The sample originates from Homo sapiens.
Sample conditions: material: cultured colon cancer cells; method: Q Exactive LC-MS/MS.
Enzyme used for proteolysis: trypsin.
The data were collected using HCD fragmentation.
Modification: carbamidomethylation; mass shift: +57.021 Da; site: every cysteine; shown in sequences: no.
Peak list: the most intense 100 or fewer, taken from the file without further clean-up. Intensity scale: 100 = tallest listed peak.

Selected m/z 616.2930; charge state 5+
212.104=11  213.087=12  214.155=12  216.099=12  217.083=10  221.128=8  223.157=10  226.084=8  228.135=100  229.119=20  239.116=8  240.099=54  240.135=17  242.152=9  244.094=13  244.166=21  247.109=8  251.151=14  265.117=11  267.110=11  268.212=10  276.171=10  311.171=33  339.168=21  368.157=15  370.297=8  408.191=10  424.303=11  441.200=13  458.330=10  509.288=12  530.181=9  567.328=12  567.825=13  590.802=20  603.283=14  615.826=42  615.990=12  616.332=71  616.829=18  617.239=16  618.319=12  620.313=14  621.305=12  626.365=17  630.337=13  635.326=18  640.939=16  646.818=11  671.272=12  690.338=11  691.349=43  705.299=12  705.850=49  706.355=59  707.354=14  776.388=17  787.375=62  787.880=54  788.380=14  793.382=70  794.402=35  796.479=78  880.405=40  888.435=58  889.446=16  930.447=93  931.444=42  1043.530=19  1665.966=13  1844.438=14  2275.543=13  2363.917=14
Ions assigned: 635.326 y5, 706.355 y6, 793.382 y7, 930.447 y8, 1043.530 y9, 590.802 y10^2, 705.850 y12^2, 787.375 y13^2, 880.405 y15^2, 228.135 b2, 368.157 internal TEH, 707.354 y6 M+1, 787.880 y13^2 M+1, 788.380 y13^2 M+2, 931.444 y8 M+1
Peptide: VQIDTFKENENGEYTEHLHSASCQIK (tentative); alternatively VQIDTFKQNEN[+0.9840]GEYTEHLHSASCQIK (doubtful)